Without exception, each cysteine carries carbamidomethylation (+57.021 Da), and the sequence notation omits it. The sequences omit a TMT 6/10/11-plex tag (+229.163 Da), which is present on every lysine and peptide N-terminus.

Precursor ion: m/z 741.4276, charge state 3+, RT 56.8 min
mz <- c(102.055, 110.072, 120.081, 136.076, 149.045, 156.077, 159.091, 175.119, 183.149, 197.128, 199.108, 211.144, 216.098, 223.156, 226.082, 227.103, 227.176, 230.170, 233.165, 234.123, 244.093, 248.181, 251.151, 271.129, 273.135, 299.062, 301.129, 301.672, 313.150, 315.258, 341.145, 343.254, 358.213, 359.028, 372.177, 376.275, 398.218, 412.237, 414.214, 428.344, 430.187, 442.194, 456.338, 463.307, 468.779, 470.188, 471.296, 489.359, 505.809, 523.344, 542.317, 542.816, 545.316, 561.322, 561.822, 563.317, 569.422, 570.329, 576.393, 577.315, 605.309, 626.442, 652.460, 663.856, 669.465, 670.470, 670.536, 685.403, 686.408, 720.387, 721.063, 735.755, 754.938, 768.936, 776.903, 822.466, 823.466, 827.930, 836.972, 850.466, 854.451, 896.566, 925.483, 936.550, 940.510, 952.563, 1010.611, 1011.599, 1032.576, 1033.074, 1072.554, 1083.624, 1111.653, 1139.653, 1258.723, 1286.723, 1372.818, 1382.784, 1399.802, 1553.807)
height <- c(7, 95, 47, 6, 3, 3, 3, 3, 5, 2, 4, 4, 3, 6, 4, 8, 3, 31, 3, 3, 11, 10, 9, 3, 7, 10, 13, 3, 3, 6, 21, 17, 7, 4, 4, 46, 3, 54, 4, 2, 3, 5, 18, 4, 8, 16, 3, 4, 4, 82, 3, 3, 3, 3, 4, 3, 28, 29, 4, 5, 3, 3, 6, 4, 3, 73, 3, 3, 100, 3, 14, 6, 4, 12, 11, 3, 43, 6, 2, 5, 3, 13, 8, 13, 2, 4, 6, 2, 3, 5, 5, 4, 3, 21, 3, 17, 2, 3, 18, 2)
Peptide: LLLTPENEFLHYFK
Confidence: 99%
Elemental formula: C102[13C]8H166N20[15N]2O26
Precursor error: +2.6 ppm
Share of listed intensity explained: 80%
Backbone bonds with an ion: 12 of 13
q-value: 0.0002
Source protein: Protein HflC (hflC, A0A6P1ZMA4)
Taxon: Oceanidesulfovibrio marinus
Peak annotations:
102.055 imm. E
110.072 imm. H
120.081 imm. F
136.076 imm. Y
199.108 int(TP)
216.098 int(EN-28)
223.156 int(LH-28)
226.082 int(EN-18)
227.103 int(PE)
227.176 int(LL)
230.170 cleaved tag
244.093 int(EN)
251.151 int(LH)
273.135 int(HY-28)
301.129 int(HY)
315.258 a1
341.145 int(PEN)
343.254 b1
376.275 y1
398.218 int(FLH)
412.237 y4^2+
414.214 int(LHY)
428.344 a2
442.194 int(TPEN)
456.338 b2
468.779 y5^2+
470.188 int(PENE)
523.344 y2
542.317 y6^2+
542.816 y6^2+ isotope
569.422 b3
652.460 b4-18
663.856 y8^2+
670.470 b4
686.408 y3
735.755 precursor-17^3+
768.936 b11^2+
776.903 y10^2+
823.466 y4
850.466 b12^2+
896.566 b6
936.550 y5
940.510 y13^2+
1010.611 b7
1083.624 y6
1111.653 a8
1139.653 b8
1258.723 a9
1286.723 b9
1382.784 b10-17
1399.802 b10

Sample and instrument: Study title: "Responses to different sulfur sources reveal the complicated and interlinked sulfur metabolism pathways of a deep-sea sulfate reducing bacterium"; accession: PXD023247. Species: Oceanidesulfovibrio marinus. Sample details: run type: fraction series; strain: CS1; material: cells. Proteolysis: trypsin. Measured on Q Exactive Plus (HCD).